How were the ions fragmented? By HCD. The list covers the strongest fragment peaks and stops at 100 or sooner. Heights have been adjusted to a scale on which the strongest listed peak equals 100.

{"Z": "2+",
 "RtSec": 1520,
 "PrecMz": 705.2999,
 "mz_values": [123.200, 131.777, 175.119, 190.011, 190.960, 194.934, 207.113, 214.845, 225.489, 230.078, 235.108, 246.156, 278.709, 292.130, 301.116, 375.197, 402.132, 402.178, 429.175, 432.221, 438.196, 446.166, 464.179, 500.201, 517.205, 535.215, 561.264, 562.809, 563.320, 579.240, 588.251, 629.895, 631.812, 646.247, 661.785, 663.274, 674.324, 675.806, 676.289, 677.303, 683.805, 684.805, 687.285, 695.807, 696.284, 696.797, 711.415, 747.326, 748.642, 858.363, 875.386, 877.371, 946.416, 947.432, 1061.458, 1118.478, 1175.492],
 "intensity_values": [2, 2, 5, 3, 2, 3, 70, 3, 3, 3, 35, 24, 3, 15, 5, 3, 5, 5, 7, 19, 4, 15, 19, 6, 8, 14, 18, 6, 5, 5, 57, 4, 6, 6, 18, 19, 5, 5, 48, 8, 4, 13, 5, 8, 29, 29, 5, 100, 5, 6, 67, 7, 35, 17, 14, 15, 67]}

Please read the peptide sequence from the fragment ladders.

Neutral precursor mass: 1408.585 Da, from m/z 705.2999 at charge 2+.

y ladder as read from the C-terminus, with water plus a proton (19.018) as the base:
y1 175.119: +156.101 = R
y2 246.156: +71.037 = A
y3 375.197: +129.041 = a gap consistent with E
y4 432.221: +57.024 = G
y5 561.264: +129.043 = E
y6 676.289: +115.025 = D
y7 747.326: +71.037 = A
y8 875.386: +128.060 = Q
y9 946.416: +71.030 = A
y10 1061.458: +115.042 = D
y11 1118.478: +57.020 = G
y12 1175.492: +57.014 = G
What remains between the final y ion and the whole peptide (MH+)? 234.10 = perhaps A + Y, or F + S, or H + P (order unknown)

b series | from N-terminus | start H+ (1.007):
b2 235.108: +234.101 = perhaps A + Y, or F + S, or H + P (order unknown)
b3 292.130: +57.022 = G
b5 464.179: +172.049 = perhaps D + G (order unknown)
b6 535.215: +71.036 = A
b7 663.274: +128.059 = Q

What the steps support is <gap 234.101>GGDAQADEG<gap 129.041>AR; they leave the rest open.

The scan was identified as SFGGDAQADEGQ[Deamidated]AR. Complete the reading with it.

Gap 234.101 -> SF (234.100)
Gap 129.041 -> Q[Deamidated] (129.043)
Calculated mass 1408.586 Da; observed 1408.585 Da.

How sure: secure
Peak identities: 747.326 y7, 207.113 a2, 875.386 y8, 1175.492 y12, 588.251 y12^2+, 676.289 y6, 235.108 b2, 946.416 y9, 246.156 y2, 464.179 b5, 432.221 y4, 663.274 b7, 561.264 y5, 661.785 y13^2+, 292.130 b3, 1118.478 y11, 446.166 b5-H2O, 1061.458 y10, 535.215 b6, 517.205 b6-H2O, 858.363 y8-NH3, 646.247 b7-NH3, 579.240 y12-H2O^2+, 301.116 GGDA internal, 175.119 y1, 438.196 y8^2+, 375.197 y3, 230.078 GGD internal